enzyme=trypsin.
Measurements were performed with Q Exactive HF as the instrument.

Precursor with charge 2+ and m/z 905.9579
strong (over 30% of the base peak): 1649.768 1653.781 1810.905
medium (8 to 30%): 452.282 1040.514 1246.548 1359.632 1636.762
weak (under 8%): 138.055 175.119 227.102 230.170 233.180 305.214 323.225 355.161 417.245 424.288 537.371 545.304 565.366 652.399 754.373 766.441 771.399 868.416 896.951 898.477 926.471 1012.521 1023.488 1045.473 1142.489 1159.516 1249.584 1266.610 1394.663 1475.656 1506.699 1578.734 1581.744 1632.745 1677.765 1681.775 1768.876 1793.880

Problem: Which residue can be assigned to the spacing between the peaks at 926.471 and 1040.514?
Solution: It works out to 114.043, which fits asparagine (N) (residue mass 114.043).

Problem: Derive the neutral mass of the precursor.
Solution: Evaluating 2 × (m/z − 1.00728) gives 1809.901 Da.

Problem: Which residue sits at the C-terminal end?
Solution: Arginine, written R.

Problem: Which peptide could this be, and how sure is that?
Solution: [+304.2071]-FLSNC[+57.0215]NPEQLER
Reliability: 99%

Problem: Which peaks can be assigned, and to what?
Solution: 175.12: y1, 305.21: cleaved tag, 355.16: internal PEQ, 417.25: y3, 424.29: a1, 452.28: b1, 537.37: a2, 545.30: y4, 565.37: b2, 652.40: b3, 754.37: y6-17, 766.44: b4, 771.40: y6, 868.42: y7-17, 896.95: precursor-18^2, 898.48: a5, 926.47: b5, 1012.52: a6, 1023.49: b6-17, 1040.51: b6, 1045.47: y8, 1142.49: y9-17, 1159.52: y9, 1246.55: y10, 1249.58: b8-17, 1266.61: b8, 1359.63: y11, 1394.66: b9, 1810.91: precursor

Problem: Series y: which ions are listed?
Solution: y1, y3, y4, y6, y8, y9, y10 and y11.